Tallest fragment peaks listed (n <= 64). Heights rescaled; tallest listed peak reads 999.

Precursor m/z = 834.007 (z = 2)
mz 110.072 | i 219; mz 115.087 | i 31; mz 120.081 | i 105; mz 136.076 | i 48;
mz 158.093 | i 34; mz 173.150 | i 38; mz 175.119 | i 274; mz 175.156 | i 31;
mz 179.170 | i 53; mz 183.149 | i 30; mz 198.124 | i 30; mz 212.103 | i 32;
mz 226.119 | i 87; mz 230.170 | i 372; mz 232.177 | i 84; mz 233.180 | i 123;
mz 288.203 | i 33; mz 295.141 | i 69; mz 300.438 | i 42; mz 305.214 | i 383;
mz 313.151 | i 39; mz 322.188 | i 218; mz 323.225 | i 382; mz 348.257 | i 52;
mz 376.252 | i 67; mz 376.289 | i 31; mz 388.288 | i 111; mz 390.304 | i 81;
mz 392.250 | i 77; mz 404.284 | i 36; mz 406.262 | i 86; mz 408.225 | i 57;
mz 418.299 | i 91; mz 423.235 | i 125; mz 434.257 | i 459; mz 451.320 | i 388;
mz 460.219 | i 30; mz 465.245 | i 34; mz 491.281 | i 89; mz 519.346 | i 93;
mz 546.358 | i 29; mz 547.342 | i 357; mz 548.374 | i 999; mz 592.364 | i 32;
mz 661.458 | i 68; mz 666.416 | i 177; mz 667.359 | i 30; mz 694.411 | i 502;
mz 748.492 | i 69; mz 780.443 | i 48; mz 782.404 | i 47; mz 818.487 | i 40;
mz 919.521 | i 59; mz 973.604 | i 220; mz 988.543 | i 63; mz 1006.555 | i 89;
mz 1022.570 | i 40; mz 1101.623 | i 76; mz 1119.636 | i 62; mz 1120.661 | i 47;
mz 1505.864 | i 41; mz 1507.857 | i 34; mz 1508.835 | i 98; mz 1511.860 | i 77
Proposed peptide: [TMTpro]-EIFPQSLPK[TMTpro] [99%]
Chemical formula: C66[13C]14H129N13[15N]4O20; Calculated mass: 1665.9951 Da; Intensity explained: 57%; Bonds covered: 7 of 8; Protein: Phosphatidylinositol 4,5-bisphosphate 3-kinase catalytic subunit beta isoform (PIK3CB, P42338); Location: 567-575; Species: Homo sapiens
Assignments: 120.081 [imm. F]; 198.124 [internal-PQ-CO]; 226.119 [internal-PQ]; 295.141 [internal-PQS-H2O]; 305.214 [cleaved tag]; 313.151 [internal-PQS]; 406.262 [a1+]; 434.257 [b1+]; 451.320 [y1+]; 460.219 [internal-FPQS]; 519.346 [a2+]; 547.342 [b2+]; 548.374 [y2+]; 661.458 [y3+]; 666.416 [a3+]; 694.411 [b3+]; 748.492 [y4+]; 919.521 [b5+]; 973.604 [y6+]; 988.543 [b6-H2O+]; 1006.555 [b6+]; 1101.623 [b7-H2O+]; 1119.636 [b7+]; 1120.661 [y7+]

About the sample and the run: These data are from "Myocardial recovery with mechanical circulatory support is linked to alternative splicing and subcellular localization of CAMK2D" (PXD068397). The sample analysed here came from Homo sapiens. Digestion was done with trypsin. The measurements were made on Q Exactive HF-X. Processing: isotope clusters collapsed and converted to charge 1; other peaks left as measured.